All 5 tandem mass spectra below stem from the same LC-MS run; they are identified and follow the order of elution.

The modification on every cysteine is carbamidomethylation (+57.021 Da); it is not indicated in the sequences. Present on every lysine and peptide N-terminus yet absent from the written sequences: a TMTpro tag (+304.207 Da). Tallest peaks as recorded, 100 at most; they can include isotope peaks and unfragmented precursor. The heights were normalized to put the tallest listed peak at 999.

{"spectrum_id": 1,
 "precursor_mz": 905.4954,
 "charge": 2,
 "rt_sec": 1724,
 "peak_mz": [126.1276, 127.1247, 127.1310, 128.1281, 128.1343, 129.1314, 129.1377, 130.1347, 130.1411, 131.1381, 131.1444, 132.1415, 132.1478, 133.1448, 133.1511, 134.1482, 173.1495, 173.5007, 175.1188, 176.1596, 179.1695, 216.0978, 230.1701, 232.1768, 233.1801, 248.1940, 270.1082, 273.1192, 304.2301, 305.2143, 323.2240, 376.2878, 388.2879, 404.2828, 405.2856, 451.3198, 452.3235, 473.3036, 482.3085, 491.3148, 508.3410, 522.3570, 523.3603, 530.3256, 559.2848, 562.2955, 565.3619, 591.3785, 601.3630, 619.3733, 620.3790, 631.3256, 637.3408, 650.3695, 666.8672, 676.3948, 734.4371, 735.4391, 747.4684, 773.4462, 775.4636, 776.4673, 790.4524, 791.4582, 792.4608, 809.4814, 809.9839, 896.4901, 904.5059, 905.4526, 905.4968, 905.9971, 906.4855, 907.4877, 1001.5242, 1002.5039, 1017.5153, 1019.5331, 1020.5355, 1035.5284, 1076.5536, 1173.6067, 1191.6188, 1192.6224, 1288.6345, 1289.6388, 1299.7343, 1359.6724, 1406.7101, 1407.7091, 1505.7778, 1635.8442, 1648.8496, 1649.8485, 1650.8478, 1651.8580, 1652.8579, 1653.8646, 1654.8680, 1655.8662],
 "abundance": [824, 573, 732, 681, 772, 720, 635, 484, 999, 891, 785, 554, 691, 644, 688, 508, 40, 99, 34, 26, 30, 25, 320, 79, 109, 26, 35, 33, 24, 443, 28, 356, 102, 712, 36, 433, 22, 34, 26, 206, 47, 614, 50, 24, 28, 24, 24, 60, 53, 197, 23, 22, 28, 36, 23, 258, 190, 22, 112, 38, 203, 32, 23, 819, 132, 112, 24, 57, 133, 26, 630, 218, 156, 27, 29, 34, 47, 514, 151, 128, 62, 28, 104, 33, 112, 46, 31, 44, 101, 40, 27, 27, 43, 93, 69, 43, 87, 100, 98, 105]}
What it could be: {"VSQGVEDGPDAK": "almost certain"}
Precursor error: -0.2 ppm | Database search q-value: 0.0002
Peak assignments:
130.14,reporter
131.14,reporter
126.13,reporter
791.46,y(5)
131.14,reporter
128.13,reporter
127.13,reporter
129.13,reporter
404.28,b(1)
132.15,reporter
133.15,reporter
128.13,reporter
133.14,reporter
129.14,reporter
905.50,parent(2+)
522.36,y(2)
127.12,reporter
132.14,reporter
1019.53,b(7)
134.15,reporter
130.13,reporter
305.21,intact tag
451.32,y(1)
376.29,a(1)
676.39,b(4)
906.00,parent(2+) M+1
491.31,b(2)
775.46,b(5)
619.37,b(3)
734.44,y(4)
1020.54,b(7) M+1
792.46,y(5) M+1
1035.53,y(7)
747.47,a(5)
1288.63,b(10)
1191.62,y(9)
1406.71,y(11)
1076.55,b(8)
591.38,a(3)
896.49,parent-H2O(2+)
601.36,b(3)-H2O
523.36,y(2) M+1
1017.52,y(7)-H2O
1289.64,b(10) M+1
1359.67,b(11)
1407.71,y(11) M+1
773.45,y(5)-H2O
405.29,b(1) M+1
270.11,internal-DGP
473.30,b(2)-H2O
1002.50,b(7)-NH3
1192.62,y(9) M+1
273.12,internal-SQG
776.47,b(5) M+1
1001.52,b(7)-H2O
559.28,y(8)-NH3(2+)
1173.61,b(9)
216.10,internal-SQ
620.38,b(3) M+1
735.44,y(4) M+1
452.32,y(1) M+1

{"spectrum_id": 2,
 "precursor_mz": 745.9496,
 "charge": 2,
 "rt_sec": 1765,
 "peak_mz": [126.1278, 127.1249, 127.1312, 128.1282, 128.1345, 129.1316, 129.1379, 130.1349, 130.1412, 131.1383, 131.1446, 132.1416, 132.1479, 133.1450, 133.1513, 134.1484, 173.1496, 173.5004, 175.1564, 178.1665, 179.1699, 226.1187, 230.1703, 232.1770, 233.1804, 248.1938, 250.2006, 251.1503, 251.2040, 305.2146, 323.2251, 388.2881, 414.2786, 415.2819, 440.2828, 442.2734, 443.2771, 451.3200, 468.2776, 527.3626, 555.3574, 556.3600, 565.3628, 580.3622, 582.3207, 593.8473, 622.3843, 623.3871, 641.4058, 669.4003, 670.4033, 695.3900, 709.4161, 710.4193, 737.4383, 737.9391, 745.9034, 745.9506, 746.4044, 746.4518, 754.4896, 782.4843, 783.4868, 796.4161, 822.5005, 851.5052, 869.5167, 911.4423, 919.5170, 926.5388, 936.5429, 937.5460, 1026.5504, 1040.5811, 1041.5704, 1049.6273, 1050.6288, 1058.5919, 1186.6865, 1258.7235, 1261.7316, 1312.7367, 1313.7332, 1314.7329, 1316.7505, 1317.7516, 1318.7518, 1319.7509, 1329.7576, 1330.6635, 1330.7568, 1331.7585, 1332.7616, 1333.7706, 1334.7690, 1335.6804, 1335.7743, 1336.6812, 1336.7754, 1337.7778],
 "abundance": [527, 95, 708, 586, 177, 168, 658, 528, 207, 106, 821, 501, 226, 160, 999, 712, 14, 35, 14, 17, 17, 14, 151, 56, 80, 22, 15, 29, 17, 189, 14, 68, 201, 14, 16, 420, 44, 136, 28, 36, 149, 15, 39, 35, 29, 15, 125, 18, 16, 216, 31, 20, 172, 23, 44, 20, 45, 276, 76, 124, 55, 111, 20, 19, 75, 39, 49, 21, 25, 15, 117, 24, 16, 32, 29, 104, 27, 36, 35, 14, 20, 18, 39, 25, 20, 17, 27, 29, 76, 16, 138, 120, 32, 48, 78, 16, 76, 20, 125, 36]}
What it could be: {"HLNLSGNK": "almost certain"}
Precursor error: -1.0 ppm | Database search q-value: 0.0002
Peak assignments:
133.15,reporter
131.14,reporter
134.15,reporter
127.13,reporter
129.14,reporter
128.13,reporter
130.13,reporter
126.13,reporter
132.14,reporter
442.27,b(1)
745.95,parent(2+)
132.15,reporter
669.40,b(3)
130.14,reporter
414.28,a(1)
305.21,intact tag
128.13,reporter
709.42,y(4)
129.13,reporter
133.15,reporter
555.36,b(2)
451.32,y(1)
622.38,y(3)
746.45,parent(2+) M+1
936.54,y(6)
782.48,b(4)
131.14,reporter
1049.63,y(7)
127.12,reporter
822.50,y(5)
754.49,a(4)
869.52,b(5)
737.44,parent-NH3(2+)
443.28,b(1) M+1
565.36,y(2)
851.51,b(5)-H2O
527.36,a(2)
1040.58,b(7)
670.40,b(3) M+1
1050.63,y(7) M+1
919.52,y(6)-NH3
937.55,y(6) M+1
710.42,y(4) M+1
783.49,b(4) M+1
737.94,parent-NH3(2+) M+1
623.39,y(3) M+1
641.41,a(3)
926.54,b(6)
556.36,b(2) M+1
415.28,a(1) M+1

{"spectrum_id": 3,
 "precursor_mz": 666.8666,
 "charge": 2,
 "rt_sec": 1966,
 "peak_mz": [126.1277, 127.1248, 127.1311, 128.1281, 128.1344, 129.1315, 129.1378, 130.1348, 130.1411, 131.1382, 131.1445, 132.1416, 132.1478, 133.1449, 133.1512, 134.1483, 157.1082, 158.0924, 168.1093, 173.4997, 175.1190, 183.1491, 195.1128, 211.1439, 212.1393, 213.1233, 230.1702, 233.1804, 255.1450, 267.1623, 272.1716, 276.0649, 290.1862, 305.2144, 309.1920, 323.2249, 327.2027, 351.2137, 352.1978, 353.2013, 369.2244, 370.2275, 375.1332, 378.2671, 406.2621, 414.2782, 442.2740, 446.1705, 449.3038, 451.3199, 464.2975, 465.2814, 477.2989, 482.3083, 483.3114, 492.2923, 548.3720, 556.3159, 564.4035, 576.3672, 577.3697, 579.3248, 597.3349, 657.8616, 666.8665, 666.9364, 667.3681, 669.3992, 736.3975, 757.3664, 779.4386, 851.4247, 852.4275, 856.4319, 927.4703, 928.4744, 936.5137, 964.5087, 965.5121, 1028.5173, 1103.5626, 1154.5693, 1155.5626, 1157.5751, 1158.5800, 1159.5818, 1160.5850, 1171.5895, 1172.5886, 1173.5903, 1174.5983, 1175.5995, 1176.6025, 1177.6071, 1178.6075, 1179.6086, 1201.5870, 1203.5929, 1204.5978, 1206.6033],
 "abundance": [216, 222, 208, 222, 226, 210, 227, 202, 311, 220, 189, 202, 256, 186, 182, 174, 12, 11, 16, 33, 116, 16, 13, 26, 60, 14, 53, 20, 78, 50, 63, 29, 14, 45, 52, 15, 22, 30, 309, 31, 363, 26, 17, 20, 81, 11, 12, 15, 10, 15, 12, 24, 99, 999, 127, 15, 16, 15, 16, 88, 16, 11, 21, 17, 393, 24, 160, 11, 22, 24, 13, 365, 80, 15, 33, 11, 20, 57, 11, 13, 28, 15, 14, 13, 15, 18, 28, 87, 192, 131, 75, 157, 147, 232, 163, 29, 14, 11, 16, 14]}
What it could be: {"TAVCDIPPR": "almost certain"}
Precursor error: -0.4 ppm | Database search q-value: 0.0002
Peak assignments:
482.31,y(4)
666.87,parent(2+)
851.42,b(5)
369.22,y(3)
130.14,reporter
352.20,y(3)-NH3
132.15,reporter
129.14,reporter
128.13,reporter
128.13,reporter
127.12,reporter
131.14,reporter
126.13,reporter
129.13,reporter
127.13,reporter
132.14,reporter
130.13,reporter
131.14,reporter
133.14,reporter
133.15,reporter
134.15,reporter
667.37,parent(2+) M+1
483.31,y(4) M+1
175.12,y(1)
477.30,b(2)
576.37,b(3)
406.26,b(1)
852.43,b(5) M+1
255.15,y(2)-NH3
272.17,y(2)
964.51,b(6)
305.21,intact tag
927.47,y(8)
353.20,y(3)-NH3 M+1
351.21,y(3)-H2O
276.06,internal-CD
370.23,y(3) M+1
211.14,internal-IP
465.28,y(4)-NH3
757.37,y(6)
736.40,b(4)
597.33,y(5)
378.27,a(1)
936.51,a(6)
375.13,internal-VCD
657.86,parent-H2O(2+)
548.37,a(3)
183.15,internal-IP-CO
577.37,b(3) M+1
856.43,y(7)
446.17,internal-AVCD
195.11,internal-PP
464.30,y(4)-H2O
157.11,y(1)-H2O
158.09,y(1)-NH3
579.32,y(5)-H2O
928.47,y(8) M+1
965.51,b(6) M+1
449.30,a(2)

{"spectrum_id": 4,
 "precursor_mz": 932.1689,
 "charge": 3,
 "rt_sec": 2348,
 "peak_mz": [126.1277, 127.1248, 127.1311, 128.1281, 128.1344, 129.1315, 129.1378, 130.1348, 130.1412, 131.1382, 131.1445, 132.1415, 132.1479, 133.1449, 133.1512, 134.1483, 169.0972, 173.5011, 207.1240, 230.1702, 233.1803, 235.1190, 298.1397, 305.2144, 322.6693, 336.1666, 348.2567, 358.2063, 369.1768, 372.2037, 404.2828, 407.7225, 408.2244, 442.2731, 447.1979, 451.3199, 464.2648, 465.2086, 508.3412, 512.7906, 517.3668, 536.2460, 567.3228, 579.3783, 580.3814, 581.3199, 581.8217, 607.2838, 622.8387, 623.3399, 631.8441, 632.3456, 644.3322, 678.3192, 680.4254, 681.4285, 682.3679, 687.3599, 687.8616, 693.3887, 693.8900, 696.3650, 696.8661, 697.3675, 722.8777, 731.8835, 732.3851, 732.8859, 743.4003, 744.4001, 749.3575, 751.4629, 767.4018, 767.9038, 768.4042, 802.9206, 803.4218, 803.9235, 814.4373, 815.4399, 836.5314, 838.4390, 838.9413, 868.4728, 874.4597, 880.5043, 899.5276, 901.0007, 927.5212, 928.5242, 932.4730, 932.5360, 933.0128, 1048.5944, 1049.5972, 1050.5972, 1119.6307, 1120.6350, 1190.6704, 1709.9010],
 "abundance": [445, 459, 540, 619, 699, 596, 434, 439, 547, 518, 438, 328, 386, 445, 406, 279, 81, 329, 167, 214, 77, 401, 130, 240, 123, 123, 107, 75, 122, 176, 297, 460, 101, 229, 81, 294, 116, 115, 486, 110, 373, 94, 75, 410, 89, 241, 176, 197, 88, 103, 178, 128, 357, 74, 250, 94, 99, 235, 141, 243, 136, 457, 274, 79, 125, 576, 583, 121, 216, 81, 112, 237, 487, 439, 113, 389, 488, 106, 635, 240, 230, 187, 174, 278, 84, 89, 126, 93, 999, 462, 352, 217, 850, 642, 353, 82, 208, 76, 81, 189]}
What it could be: {"HSDVALPHTEAAAAAPAEATAGK": "almost certain"}
Precursor error: -2.1 ppm | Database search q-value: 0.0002 | From protein: Regulating synaptic membrane exocytosis protein 1 (Rims1, Q9JIR4) | Protein positions: 412-434 | Taxon: Rattus norvegicus
Peak assignments:
927.52,b(6)
128.13,reporter
1048.59,y(8)
814.44,b(5)
128.13,reporter
129.13,reporter
732.39,b(11)(2+) M+1
731.88,b(11)(2+)
130.14,reporter
127.13,reporter
131.14,reporter
803.42,b(13)(2+) M+1
767.40,b(12)(2+)
508.34,y(2)
928.52,b(6) M+1
407.72,b(5)(2+)
127.12,reporter
696.37,b(10)(2+)
126.13,reporter
133.14,reporter
130.13,reporter
767.90,b(12)(2+) M+1
131.14,reporter
129.14,reporter
579.38,y(3)
133.15,reporter
235.12,internal-PH
802.92,b(13)(2+)
132.15,reporter
644.33,b(3)
1049.60,y(8) M+1
132.14,reporter
451.32,y(1)
134.15,reporter
696.87,b(10)(2+) M+1
680.43,y(4)
693.39,y(13)-H2O(2+)
581.32,b(8)(2+)
305.21,intact tag
815.44,b(5) M+1
751.46,y(5)
687.36,b(10)-H2O(2+)
442.27,b(1)
743.40,b(4)
1119.63,y(9)
607.28,internal-PHTEAA
838.44,b(14)(2+)
631.84,b(9)(2+)
372.20,b(4)(2+)
581.82,b(8)(2+) M+1
838.94,b(14)(2+) M+1
207.12,internal-PH-CO
687.86,b(10)-H2O(2+) M+1
693.89,y(13)-H2O(2+) M+1
298.14,internal-PAE
632.35,b(9)(2+) M+1
899.53,a(6)
722.88,b(11)-H2O(2+)
322.67,b(3)(2+)
336.17,internal-PHT
369.18,internal-APAE
732.89,b(11)(2+) M+2
464.26,b(6)(2+)
465.21,internal-PHTE
768.40,b(12)(2+) M+2
512.79,b(7)(2+)
803.92,b(13)(2+) M+2
623.34,b(9)-H2O(2+) M+1
408.22,b(5)(2+) M+1
681.43,y(4) M+1
536.25,internal-PHTEA
580.38,y(3) M+1
880.50,y(6)
622.84,b(9)-H2O(2+)
1050.60,y(8) M+2
169.10,internal-AP
1190.67,y(10)
744.40,b(4) M+1
697.37,b(10)(2+) M+2
1120.64,y(9) M+1

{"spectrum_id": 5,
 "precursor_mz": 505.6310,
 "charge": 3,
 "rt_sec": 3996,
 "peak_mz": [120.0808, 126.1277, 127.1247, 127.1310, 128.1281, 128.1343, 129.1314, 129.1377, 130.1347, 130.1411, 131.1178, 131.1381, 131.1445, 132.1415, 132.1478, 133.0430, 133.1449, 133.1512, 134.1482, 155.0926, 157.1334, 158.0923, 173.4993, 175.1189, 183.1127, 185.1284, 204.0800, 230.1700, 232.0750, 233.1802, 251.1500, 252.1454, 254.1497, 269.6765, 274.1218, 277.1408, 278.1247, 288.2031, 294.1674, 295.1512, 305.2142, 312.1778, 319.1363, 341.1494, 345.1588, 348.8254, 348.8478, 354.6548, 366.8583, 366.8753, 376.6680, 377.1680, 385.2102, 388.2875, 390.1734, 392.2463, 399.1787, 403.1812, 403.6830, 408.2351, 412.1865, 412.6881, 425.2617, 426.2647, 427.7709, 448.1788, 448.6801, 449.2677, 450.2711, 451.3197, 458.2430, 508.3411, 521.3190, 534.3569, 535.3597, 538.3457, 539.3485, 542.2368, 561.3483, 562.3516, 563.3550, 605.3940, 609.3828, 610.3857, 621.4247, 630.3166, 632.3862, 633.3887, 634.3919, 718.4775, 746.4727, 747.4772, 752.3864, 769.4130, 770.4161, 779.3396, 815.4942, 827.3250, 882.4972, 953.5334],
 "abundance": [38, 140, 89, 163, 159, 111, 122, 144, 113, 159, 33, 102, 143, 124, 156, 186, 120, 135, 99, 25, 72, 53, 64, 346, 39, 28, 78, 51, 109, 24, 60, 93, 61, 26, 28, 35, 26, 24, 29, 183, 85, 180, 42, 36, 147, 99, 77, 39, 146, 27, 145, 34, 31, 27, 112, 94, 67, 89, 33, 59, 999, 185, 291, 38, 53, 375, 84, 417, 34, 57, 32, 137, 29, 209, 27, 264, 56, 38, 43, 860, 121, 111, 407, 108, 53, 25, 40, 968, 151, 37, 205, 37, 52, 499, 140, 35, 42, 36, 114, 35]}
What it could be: {"SGLALCAIIHR": "almost certain"}
Precursor error: -0.8 ppm | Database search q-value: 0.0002 | From protein: F-actin monooxygenase (Mical3, A0A8I6A4K7) | Protein positions: 549-559 | Taxon: Rattus norvegicus
Peak assignments:
633.39,b(4)
562.35,b(3)
769.41,y(6)
449.27,b(2)
609.38,y(5)
175.12,y(1)
425.26,y(3)
538.35,y(4)
534.36,a(3)
746.47,b(5)
133.04,imm. C(cam)
295.15,y(2)-NH3
312.18,y(2)
127.13,reporter
130.14,reporter
128.13,reporter
132.15,reporter
634.39,b(4) M+1
345.16,internal-ALC
129.14,reporter
131.14,reporter
126.13,reporter
770.42,y(6) M+1
133.15,reporter
132.14,reporter
129.13,reporter
563.36,b(3) M+1
133.14,reporter
882.50,y(7)
130.13,reporter
605.39,a(4)
128.13,reporter
232.08,internal-CA
610.39,y(5) M+1
131.14,reporter
134.15,reporter
392.25,b(1)
127.12,reporter
305.21,intact tag
204.08,internal-CA-CO
157.13,internal-LA-CO
251.15,internal-IH
408.24,y(3)-NH3
539.35,y(4) M+1
158.09,y(1)-NH3
752.39,y(6)-NH3
426.26,y(3) M+1
718.48,a(5)
747.48,b(5) M+1
953.53,y(8)
450.27,b(2) M+1
458.24,internal-LALC
385.21,y(6)(2+)
521.32,y(4)-NH3
294.17,y(2)-H2O
274.12,internal-LC
185.13,internal-LA
535.36,a(3) M+1
269.68,y(4)(2+)

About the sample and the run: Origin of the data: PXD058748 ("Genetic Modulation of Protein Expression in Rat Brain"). Source species: Rattus norvegicus. Proteins were subjected to digestion with trypsin. The instrument was Orbitrap Fusion, and the fragmentation method was HCD.